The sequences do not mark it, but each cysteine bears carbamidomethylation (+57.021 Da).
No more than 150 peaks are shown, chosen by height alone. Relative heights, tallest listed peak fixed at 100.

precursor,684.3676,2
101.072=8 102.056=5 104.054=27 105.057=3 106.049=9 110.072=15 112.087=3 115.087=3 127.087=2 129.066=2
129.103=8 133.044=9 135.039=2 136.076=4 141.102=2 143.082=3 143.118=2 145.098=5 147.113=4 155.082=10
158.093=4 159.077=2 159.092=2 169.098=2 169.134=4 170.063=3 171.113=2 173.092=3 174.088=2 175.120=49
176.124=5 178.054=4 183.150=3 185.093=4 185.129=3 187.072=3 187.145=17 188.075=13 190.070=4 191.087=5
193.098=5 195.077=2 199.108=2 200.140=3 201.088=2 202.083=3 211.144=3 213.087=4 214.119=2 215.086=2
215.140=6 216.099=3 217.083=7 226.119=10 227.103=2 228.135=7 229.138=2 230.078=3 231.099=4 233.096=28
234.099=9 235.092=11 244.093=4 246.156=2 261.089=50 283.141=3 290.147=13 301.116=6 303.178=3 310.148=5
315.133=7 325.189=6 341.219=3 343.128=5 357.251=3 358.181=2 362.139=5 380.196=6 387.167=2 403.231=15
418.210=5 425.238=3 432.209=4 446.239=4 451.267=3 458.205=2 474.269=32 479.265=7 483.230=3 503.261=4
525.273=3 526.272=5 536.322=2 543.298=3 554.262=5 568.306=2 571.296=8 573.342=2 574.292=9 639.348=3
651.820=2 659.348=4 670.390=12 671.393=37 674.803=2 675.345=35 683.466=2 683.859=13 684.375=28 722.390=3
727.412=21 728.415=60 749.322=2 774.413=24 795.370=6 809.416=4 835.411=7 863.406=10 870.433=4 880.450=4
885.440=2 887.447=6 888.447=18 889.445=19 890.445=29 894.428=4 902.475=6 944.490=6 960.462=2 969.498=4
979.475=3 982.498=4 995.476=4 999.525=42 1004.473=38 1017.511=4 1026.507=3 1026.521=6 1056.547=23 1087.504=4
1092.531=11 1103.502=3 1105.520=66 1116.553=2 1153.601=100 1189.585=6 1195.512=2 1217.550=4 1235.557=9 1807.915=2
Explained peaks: 101.072 [immonium Q]; 112.087 [immonium R-NH3]; 158.093 [y1-NH3]; 175.120 [y1]; 176.124 [y1 M+1]; 187.145 [a2]; 215.140 [b2]; 283.141 [internal GPQ]; 290.147 [y2]; 325.189 [internal PQV]; 380.196 [internal PGPQ]; 387.167 [y3-NH3]; 479.265 [internal PGPQV]; 503.261 [y4]; 574.292 [y5]; 675.345 [y6]; 684.375 [precursor(2+)]; 774.413 [y7]; 885.440 [y8-NH3]; 902.475 [y8]; 982.498 [y9-NH3]; 999.525 [y9]; 1056.547 [y10]; 1153.601 [y11]
Suggested sequence: TLPGPQVTAVNDR
P(correct): 0.99
Other contenders: none close
Modified residues: none | Chemical formula: C58H98N18O20 | Monoisotopic mass: 1366.7205 Da | Share of listed intensity explained: 30% | Bonds covered: 10 of 12 | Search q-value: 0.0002 | Taxon: Streptomyces rimosus

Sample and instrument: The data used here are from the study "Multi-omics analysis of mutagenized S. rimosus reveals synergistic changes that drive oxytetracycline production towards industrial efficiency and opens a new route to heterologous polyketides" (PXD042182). Source organism: Streptomyces rimosus subsp. rimosus. Sample details: material: cells. The proteins underwent trypsin digestion. Spectra from Q Exactive HF. Fragments with a clear isotope pattern were recalculated as singly charged ions.